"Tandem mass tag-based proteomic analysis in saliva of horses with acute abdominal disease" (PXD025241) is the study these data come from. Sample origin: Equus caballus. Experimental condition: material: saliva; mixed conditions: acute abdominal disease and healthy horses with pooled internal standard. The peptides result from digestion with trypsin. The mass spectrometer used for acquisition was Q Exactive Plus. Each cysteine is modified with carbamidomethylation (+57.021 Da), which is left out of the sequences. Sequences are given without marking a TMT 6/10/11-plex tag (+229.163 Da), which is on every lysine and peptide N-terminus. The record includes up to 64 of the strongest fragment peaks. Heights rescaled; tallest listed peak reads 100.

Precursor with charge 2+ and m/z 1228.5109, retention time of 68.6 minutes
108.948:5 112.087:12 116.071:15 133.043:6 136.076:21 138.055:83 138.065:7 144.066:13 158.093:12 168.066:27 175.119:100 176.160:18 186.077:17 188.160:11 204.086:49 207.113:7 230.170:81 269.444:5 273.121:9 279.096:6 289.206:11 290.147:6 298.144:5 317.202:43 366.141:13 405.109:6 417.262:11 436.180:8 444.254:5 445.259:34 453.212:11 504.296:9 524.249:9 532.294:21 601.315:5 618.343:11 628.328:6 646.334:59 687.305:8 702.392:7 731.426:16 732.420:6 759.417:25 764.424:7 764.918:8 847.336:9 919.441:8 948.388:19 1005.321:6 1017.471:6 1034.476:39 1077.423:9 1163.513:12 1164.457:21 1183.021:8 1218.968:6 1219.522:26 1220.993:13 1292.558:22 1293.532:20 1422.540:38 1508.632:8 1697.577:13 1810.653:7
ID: SQSNICDEESETCYAYDR - 99%
Monoisotopic mass: 2455.0107 Da
Mass error: -1.4 ppm
Share of listed intensity explained: 67%
Cleavages seen: 17 of 17
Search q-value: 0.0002
Measured neutral mass: 2455.007 Da
Peptide ends: one end was not made by the enzyme
Residues the ladder does not order: none
Fragment ions: imm R-NH3 = 112.087, imm C(cam) = 133.043, imm Y = 136.076, y1-NH3 = 158.093, y1 = 175.119, cleaved tag = 230.170, y2-NH3 = 273.121, YD internal = 279.096, a1 = 289.206, y2 = 290.147, b1 = 317.202, CDE internal = 405.109, a2 = 417.262, y3-NH3 = 436.180, b2 = 445.259, y3 = 453.212, a3 = 504.296, y4 = 524.249, b3 = 532.294, a4 = 618.343, b4-H2O = 628.328, b4 = 646.334, y5 = 687.305, a5 = 731.426, b5 = 759.417, y6 = 847.336, b6 = 919.441, y7 = 948.388, b7 = 1034.476, y8 = 1077.423, b8 = 1163.513, y9 = 1164.457, p-H2O 2+ = 1219.522, b9 = 1292.558, y11 = 1422.540, b11 = 1508.632, y13 = 1697.577